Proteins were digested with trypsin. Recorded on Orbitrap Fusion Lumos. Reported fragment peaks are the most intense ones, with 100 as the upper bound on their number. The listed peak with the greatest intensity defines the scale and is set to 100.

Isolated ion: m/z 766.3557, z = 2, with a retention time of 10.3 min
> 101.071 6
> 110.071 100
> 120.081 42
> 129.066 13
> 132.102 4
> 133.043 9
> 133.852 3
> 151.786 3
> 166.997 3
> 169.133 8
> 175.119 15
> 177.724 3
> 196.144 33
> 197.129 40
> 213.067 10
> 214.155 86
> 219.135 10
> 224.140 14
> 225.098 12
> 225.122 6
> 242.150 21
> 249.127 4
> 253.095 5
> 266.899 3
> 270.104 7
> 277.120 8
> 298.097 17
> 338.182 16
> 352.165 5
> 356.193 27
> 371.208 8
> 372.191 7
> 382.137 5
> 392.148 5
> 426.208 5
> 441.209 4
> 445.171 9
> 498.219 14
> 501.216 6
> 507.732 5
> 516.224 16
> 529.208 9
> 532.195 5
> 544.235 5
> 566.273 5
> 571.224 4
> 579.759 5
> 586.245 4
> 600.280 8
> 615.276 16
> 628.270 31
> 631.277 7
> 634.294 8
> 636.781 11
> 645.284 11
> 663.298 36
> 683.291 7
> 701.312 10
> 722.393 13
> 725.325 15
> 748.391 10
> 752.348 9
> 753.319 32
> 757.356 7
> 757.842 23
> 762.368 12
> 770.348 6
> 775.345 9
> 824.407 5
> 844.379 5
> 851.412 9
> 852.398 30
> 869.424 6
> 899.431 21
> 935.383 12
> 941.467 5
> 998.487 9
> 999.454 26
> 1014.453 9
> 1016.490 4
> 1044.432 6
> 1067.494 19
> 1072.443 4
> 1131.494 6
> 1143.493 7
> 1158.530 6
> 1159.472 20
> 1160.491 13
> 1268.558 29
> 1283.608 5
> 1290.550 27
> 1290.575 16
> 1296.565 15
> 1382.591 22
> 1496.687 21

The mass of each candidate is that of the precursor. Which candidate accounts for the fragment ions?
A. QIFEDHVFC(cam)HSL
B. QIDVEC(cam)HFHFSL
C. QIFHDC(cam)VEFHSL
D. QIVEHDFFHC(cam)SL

A - QIFEDHVFC(cam)HSL. Number of matched b and y ions: 15 for A, 4 for B, 6 for C and 8 for D.

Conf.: near certain
Peaks accounted for: 101.071 [a1], 110.071 [Imm-H], 120.081 [Imm-F], 132.102 [y1], 133.043 [Imm-C(cam)], 214.155 [a2], 219.135 [y2], 224.140 [b2-H2O], 225.098 [internal-HS], 225.122 [b2-NH3], 242.150 [b2], 249.127 [internal-FE-CO], 253.095 [internal-DH], 270.104 [internal-C(cam)H-CO], 277.120 [internal-FE], 298.097 [internal-C(cam)H], 338.182 [y3-H2O], 352.165 [internal-DHV], 356.193 [y3], 371.208 [b3-H2O], 372.191 [b3-NH3], 382.137 [internal-EDH], 392.148 [internal-FED], 426.208 [b7-H2O++], 441.209 [y7-H2O++], 498.219 [y4-H2O], 507.732 [y8++], 516.224 [y4], 529.208 [internal-FEDH], 544.235 [internal-HVFC(cam)], 579.759 [b9-H2O++], 615.276 [b5-H2O], 636.781 [y10-H2O++], 645.284 [y5-H2O], 663.298 [y5], 752.348 [b6-H2O], 753.319 [b6-NH3], 757.356 [precursor-H2O++], 757.842 [precursor-NH3++], 762.368 [y6], 770.348 [b6], 851.412 [b7-H2O], 852.398 [b7-NH3], 869.424 [b7], 899.431 [y7], 998.487 [b8-H2O], 999.454 [b8-NH3], 1014.453 [y8], 1016.490 [b8], 1143.493 [y9], 1158.530 [b9-H2O], 1159.472 [b9-NH3], 1290.550 [y10], 1296.565 [b10-NH3], 1382.591 [b11-H2O]